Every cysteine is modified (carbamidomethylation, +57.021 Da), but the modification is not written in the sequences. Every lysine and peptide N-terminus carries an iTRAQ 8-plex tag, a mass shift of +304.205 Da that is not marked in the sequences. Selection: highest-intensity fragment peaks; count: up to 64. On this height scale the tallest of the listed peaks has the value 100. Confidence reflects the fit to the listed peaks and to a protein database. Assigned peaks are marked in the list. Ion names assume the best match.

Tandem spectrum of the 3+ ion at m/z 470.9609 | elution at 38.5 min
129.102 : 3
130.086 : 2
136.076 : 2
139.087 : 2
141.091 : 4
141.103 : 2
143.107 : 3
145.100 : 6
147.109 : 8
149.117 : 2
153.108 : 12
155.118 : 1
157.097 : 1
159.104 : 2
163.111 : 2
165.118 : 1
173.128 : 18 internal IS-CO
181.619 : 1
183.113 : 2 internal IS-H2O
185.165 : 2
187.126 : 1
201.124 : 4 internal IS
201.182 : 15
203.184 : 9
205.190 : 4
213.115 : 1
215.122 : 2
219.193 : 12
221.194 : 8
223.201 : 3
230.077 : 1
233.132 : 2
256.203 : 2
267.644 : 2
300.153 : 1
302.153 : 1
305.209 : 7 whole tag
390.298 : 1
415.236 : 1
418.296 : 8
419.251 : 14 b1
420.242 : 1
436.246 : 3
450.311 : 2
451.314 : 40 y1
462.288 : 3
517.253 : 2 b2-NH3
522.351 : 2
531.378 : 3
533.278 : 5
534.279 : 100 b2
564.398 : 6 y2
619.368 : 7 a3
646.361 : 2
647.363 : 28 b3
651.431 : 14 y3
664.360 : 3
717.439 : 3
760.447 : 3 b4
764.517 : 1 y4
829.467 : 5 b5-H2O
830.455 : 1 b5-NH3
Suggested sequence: NDLISIK
Estimated confidence: secure, 99%
Competing matches: none
Modified residues: only the fixed ones
Elemental formula: C49[13C]14H111N15[15N]2O18
Intensity explained: 61%
Precursor neutral mass: 1409.861 Da
Residues whose order the peaks leave open: none

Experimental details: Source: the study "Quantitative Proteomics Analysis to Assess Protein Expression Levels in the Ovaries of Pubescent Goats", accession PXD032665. The sample was taken from Capra hircus. Experimental condition: strain: Anhui white goat; material: ovary; itraq mix: prepubertal and pubertal ovaries. Enzymatic digestion was performed using trypsin. MS instrument: Q Exactive HF.